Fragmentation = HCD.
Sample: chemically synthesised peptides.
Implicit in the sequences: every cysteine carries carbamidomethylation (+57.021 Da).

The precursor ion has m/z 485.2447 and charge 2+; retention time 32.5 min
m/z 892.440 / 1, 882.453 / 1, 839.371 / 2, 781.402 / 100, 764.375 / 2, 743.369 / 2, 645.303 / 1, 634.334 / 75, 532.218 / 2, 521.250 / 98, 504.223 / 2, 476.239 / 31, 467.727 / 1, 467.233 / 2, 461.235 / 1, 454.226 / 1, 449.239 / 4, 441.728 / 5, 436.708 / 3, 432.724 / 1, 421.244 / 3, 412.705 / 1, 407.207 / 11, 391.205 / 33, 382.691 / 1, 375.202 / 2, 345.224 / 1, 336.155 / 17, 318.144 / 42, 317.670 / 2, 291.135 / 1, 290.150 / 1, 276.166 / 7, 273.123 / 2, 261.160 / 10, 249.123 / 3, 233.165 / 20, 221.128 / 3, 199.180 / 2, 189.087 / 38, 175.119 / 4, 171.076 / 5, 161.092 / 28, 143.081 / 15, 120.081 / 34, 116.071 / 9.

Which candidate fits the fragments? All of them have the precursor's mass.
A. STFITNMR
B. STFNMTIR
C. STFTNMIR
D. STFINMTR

Select D (STFINMTR). In terms of matched b and y ions, the counts are 11 for A, 9 for B, 9 for C and 13 for D.

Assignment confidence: confident, 99%
Fragment assignments:
  781.40 y6
  521.25 y4
  634.33 y5
  318.14 b3-H2O
  189.09 b2
  120.08 imm. F
  391.21 y6^2+
  476.24 parent-H2O^2+
  161.09 a2
  233.17 int FI-CO
  336.16 b3
  407.21 y3
  261.16 int FI
  276.17 y2
  441.73 y7^2+
  171.08 b2-H2O
  449.24 b4
  175.12 y1
  249.12 int TF
  221.13 int TF-CO
  421.24 a4
  504.22 y4-NH3
  375.20 int FIN
  317.67 y5^2+
  764.38 y6-NH3
  882.45 y7
  382.69 y6-NH3^2+
  432.72 y7-H2O^2+